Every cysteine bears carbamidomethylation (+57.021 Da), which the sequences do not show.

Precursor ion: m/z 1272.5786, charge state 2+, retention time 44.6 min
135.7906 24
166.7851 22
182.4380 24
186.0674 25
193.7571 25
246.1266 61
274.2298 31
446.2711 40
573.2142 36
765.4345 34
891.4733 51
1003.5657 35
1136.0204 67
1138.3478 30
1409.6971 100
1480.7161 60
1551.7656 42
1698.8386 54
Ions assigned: 446.2711 y4 | 891.4733 y8 | 1409.6971 y13 | 1480.7161 y14 | 1551.7656 y15 | 1698.8386 y16 | 1136.0204 y22++ | 246.1266 a2 | 573.2142 int(PSASDD)
Interpretation: CLPSASDDFAAGTTCVTTGWGLTR, probability 0.90
Modifications: only the fixed ones; Molecular formula: C107H166N30O38S2; Monoisotopic mass: 2543.1421 Da; Matched intensity: 67%; Bond coverage: 7 of 23; Measured neutral mass: 2543.143 Da; Peptide ends: one end was not made by the enzyme; Order not fixed by the main ion series: C1-L2, P3-D8, G12-V16, T17-W20, G21-R24

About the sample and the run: The peptides result from digestion with trypsin. Fragmentation mode: HCD.